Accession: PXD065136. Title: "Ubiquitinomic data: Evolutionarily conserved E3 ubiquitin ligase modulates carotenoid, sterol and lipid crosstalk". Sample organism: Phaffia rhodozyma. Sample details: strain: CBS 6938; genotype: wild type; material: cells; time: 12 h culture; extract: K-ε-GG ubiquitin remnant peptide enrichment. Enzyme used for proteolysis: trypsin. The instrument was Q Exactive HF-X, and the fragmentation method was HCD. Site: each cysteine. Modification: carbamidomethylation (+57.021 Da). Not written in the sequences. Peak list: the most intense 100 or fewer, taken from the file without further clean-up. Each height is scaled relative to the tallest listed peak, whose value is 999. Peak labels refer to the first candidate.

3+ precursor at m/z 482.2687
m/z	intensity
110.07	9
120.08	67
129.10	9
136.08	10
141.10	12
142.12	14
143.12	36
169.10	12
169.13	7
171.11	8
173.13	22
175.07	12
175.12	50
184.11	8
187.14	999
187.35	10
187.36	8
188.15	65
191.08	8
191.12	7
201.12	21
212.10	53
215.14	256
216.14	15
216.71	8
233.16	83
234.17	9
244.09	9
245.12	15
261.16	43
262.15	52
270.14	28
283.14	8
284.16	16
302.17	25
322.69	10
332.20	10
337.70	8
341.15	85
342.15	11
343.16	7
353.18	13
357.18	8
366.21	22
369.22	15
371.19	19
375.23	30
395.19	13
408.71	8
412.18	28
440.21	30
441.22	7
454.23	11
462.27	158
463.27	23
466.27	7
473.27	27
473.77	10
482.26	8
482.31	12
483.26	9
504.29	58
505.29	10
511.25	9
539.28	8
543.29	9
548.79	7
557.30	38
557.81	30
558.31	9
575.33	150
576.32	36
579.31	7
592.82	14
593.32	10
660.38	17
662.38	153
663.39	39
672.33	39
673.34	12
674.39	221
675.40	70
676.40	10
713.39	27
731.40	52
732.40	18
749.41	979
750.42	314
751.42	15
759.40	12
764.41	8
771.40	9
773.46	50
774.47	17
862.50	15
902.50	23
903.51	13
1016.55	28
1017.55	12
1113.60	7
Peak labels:
- imm. F, 120.08
- y1, 175.12
- a2, 233.16
- a2 isotope, 234.17
- y2-NH3, 245.12
- b2, 261.16
- y2, 262.15
- APN internal, 283.14
- b3, 332.20
- y5++, 337.70
- PNE internal, 341.15
- PNE internal isotope, 342.15
- NEV internal, 343.16
- APNE internal, 412.18
- PNEV internal, 440.21
- PNEV internal isotope, 441.22
- y3, 504.29
- y3 isotope, 505.29
- PNEVV internal, 539.28
- b5, 543.29
- y9-NH3++, 548.79
- y9++, 557.30
- y9++ isotope, 557.81
- y9++ 2nd isotope, 558.31
- y4, 575.33
- y10++, 592.82
- y10++ isotope, 593.32
- b6, 672.33
- b6 isotope, 673.34
- y5, 674.39
- y5 isotope, 675.40
- y5 2nd isotope, 676.40
- b7, 771.40
- y6, 773.46
- y6 isotope, 774.47
- y7, 902.50
- y7 isotope, 903.51
- y8, 1016.55
- y8 isotope, 1017.55
- y9, 1113.60
Match: IFAPNEVVAK(+114.04)SR
Estimated probability: 0.99
Modifications: a diglycine remnant of ubiquitin on K10; Formula: C64H105N19O19; Calculated monoisotopic mass: 1443.7834 Da; Error: +0.6 ppm; Backbone bonds with an ion: 10 of 11; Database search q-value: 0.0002; Taxon: Phaffia rhodozyma; Measured neutral mass: 1443.784 Da; Order not shown by the fragments: I1-F2
Another precursor seems to contribute: TLSSLSLSR, charge 2, m/z 482.28; its peaks: b2 215.14, b3 302.17, y3 375.23, y4 462.27, y6 662.38, y7 749.41, y8 862.50